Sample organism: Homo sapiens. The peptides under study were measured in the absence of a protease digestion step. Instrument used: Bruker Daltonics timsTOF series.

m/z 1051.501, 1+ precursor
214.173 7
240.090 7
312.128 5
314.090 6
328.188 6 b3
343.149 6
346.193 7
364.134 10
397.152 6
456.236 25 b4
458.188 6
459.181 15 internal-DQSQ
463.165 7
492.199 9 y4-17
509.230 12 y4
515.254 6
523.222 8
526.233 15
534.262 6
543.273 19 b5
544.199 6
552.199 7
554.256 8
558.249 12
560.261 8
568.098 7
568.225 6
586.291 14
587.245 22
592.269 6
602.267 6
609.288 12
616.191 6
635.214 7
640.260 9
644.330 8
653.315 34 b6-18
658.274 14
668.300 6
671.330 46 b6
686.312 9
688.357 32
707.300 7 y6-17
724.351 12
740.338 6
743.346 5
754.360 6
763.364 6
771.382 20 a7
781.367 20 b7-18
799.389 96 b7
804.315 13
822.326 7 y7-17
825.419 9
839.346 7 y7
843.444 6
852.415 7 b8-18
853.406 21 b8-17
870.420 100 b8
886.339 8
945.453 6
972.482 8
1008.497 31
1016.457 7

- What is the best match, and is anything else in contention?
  {"IVDQSQQAY": "confident, 99%"}

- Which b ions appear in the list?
  b3, b4, b5, b6, b7 and b8.

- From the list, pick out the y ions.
  y4 and y7.

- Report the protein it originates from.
  14-3-3 protein zeta/delta (YWHAZ, P63104), residues 141 to 149.

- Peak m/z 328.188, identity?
  The peak at m/z 328.188 is b3: the first 3 residues (IVD), charge 1+.